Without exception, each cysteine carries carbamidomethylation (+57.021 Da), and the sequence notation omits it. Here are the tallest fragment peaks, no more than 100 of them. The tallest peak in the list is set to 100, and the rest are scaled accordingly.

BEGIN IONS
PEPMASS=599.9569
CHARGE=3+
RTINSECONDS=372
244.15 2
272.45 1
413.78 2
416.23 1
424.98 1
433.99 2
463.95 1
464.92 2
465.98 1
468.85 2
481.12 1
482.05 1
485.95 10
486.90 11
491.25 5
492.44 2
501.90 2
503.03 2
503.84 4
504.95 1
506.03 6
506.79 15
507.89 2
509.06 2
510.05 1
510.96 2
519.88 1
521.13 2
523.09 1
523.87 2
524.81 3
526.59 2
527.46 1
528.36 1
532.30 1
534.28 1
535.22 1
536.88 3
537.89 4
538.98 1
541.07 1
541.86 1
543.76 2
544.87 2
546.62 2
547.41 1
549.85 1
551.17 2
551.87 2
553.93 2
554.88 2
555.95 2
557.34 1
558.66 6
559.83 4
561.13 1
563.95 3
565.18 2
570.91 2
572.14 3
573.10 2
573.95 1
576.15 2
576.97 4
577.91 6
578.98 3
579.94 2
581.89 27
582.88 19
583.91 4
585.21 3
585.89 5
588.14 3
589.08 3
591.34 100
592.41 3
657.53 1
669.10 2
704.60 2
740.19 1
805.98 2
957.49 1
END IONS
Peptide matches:
1. STMAAQNLPEQHVSER, probability 0.90
Calculated mass: 1796.8475 Da
Precursor mass error: +0.7 ppm
Explained intensity: 1%
Cleavages seen: 1 of 15
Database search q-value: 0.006
Protein match: Transcription factor E2F5 (E2f5, Q61502)
Residues whose order the peaks leave open: S1-L8, P9-R16
Ion assignments:
mz,ion
491.25,y8++

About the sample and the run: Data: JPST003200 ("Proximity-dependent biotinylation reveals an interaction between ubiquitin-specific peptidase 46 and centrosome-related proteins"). The sample was sourced from Mus musculus. Recorded for this sample: strain: Neuro2a; material: cells; treatment: biotin; extract: streptavidin pull-down, SDS-PAGE gel slice, in-gel trypsin digest; method: nanoLC C18, LTQ-Orbitrap Velos Pro, data-dependent CID. Digestion enzyme: trypsin. Fragment m/z values are accurate only to about 0.5.